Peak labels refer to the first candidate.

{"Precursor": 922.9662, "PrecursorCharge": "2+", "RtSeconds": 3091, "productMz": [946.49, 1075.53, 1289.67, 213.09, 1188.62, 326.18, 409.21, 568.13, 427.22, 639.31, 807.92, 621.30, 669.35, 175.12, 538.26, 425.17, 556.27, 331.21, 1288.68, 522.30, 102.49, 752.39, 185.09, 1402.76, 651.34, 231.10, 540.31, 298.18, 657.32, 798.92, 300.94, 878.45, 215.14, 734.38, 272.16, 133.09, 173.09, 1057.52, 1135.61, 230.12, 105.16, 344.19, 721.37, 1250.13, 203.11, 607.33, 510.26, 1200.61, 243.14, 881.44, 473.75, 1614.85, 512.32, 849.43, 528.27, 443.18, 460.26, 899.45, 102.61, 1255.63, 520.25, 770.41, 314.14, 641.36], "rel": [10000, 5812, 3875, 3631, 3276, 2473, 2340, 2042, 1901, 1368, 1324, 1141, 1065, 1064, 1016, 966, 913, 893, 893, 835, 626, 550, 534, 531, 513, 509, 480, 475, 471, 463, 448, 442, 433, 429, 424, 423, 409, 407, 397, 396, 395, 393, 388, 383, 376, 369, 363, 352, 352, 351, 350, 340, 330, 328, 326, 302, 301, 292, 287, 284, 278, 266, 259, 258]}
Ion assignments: y1 at 175.12, y3 at 331.21, y4 at 460.26, y5 at 607.33, y6 at 721.37, y7 at 849.43, y8 at 946.49, y8++ at 473.75, y9 at 1075.53, y10 at 1188.62, y11 at 1289.67, y12 at 1402.76, y14 at 1614.85, y14++ at 807.92, b2 at 231.10, b4 at 443.18, b5 at 556.27, b6 at 657.32, b7 at 770.41, b8 at 899.45, y9-H2O at 1057.52, y14-H2O++ at 798.92, b2-H2O at 213.09, b4-H2O at 425.17, b5-H2O at 538.26, b6-H2O at 639.31, b7-H2O at 752.39, b8-H2O at 881.44, a2 at 203.11, a5 at 528.27, int. LT at 215.14, int. IE at 243.14, int. TPD at 314.14, int. PDL at 326.18, int. TIE at 344.19, int. TPDL at 427.22, int. PDLTI at 540.31, int. PDLTIE at 669.35
Ranked matches:
- ETPDLTIEPQNFEGVR (99%)
Modifications: none; Monoisotopic mass: 1843.8952 Da; Error: +12.3 ppm; Share of listed intensity explained: 76%; Bonds covered: 12 of 15; Neutral mass: 1843.918 Da

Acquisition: Recorded for this sample: material: bacterial cells; medium: meat simulation medium; time: exponential growth phase. The protease used was trypsin. Mass spectrometer: Q Exactive HF-X. Fragmentation method: HCD.